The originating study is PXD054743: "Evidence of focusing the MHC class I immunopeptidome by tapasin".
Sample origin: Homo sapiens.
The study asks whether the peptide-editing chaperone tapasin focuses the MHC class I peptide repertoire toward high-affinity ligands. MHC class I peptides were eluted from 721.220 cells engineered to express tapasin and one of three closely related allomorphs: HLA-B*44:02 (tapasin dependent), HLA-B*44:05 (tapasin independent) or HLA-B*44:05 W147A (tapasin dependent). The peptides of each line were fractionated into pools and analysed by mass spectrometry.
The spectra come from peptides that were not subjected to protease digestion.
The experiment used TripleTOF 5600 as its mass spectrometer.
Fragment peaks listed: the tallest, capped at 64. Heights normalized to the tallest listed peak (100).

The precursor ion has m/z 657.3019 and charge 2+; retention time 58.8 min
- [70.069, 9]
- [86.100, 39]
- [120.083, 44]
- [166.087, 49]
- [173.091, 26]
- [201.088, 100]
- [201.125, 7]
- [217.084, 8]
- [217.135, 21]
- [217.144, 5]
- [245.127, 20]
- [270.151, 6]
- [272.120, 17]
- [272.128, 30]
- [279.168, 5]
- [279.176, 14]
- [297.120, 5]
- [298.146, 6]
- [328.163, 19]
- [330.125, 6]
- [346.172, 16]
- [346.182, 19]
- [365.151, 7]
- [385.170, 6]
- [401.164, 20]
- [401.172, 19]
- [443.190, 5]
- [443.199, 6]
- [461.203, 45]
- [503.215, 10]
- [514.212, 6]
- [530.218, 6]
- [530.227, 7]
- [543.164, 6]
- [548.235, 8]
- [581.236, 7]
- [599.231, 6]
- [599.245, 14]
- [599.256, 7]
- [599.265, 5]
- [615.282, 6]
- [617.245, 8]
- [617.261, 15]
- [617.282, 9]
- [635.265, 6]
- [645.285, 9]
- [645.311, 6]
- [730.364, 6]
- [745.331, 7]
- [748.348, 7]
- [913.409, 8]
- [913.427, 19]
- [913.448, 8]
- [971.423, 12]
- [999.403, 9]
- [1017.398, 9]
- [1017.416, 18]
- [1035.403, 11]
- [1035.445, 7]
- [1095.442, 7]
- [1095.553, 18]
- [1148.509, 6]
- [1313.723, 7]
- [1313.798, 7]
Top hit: AEAEPFTDSSLF
Certainty: confident, 98%
Not ruled out: none found
Modifications: none
Chemical formula: C59H84N12O22
Monoisotopic mass: 1312.5823 Da
Precursor error: +5.3 ppm
Share of listed intensity explained: 44%
Peak annotations:
m/z 201.088: b(2)+
m/z 166.087: y(1)+
m/z 461.203: int(PFTD)
m/z 120.083: immonium F
m/z 272.128: b(3)+
m/z 173.091: a(2)+
m/z 401.164: b(4)+
m/z 913.427: y(8)+
m/z 1017.416: b(10)-H2O+
m/z 645.285: b(6)+
m/z 548.235: int(PFTDS)
m/z 1035.445: b(10)+
m/z 1148.509: b(11)+
m/z 635.265: int(PFTDSS)
m/z 279.168: y(2)+